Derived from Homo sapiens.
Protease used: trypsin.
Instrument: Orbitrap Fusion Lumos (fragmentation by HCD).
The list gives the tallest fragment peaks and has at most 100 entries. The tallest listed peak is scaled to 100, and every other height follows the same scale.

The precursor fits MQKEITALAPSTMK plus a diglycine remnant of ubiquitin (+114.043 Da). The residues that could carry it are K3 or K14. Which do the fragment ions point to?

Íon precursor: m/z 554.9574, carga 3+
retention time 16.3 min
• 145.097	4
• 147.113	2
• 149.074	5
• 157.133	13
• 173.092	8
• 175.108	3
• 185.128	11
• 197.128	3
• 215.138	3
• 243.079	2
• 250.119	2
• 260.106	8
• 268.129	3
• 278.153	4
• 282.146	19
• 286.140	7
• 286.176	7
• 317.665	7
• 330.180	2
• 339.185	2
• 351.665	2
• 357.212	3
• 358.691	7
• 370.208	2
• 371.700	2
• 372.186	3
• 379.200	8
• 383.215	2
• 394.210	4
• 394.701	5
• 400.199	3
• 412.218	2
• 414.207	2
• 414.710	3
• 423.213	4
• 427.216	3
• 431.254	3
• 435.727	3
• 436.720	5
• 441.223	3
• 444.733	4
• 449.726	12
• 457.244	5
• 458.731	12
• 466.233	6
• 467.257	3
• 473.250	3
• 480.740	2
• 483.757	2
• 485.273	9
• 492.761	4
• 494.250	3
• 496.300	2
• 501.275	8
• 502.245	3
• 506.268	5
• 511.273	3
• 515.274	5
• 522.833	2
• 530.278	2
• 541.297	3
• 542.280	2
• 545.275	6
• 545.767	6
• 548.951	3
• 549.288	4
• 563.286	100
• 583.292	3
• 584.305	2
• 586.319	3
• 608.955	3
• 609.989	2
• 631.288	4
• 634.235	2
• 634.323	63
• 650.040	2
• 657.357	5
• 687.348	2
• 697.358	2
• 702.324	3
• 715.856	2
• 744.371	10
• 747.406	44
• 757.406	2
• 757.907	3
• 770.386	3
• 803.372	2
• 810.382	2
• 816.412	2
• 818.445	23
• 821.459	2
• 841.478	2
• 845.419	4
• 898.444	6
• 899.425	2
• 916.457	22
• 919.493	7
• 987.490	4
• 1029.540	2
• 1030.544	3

Checked against y5 at 563.286, y6 at 634.323 and y7 at 747.406: K3 fits, no fit for K14. The modification is placed on K3, which gives MQK[GG]EITALAPSTMK.

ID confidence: 99%
Fragment assignments: 145.10: internal TA-CO; 147.11: y1; 157.13: internal AL-CO; 173.09: internal TA; 185.13: internal AL; 197.13: internal IT-H2O; 215.14: internal IT; 243.08: b2-NH3; 260.11: b2; 268.13: internal PST-H2O; 278.15: y2; 282.15: y5(2+); 286.14: internal PST; 286.18: internal ITA; 317.67: y6(2+); 357.21: internal TALA; 372.19: internal K[GG]E; 379.20: y3; 414.21: b6-H2O(2+); 423.21: b6(2+); 449.73: b7-H2O(2+); 458.73: b7(2+); 466.23: y4; 485.27: internal K[GG]EI; 502.25: b3; 506.27: b8-H2O(2+); 511.27: y13(3+); 515.27: b8(2+); 542.28: b9-NH3(2+); 545.28: y5-H2O; 548.95: p-H2O(3+); 549.29: p-H2O(3+) isotope; 563.29: y5; 586.32: internal K[GG]EIT; 631.29: b4; 634.32: y6; 744.37: b5; 747.41: y7; 757.41: y13-H2O(2+); 757.91: y13-H2O(2+) isotope; 818.45: y8; 845.42: b6; 898.44: b7-H2O; 899.43: b7-NH3; 916.46: b7; 919.49: y9; 1029.54: b8; 1030.54: b8 isotope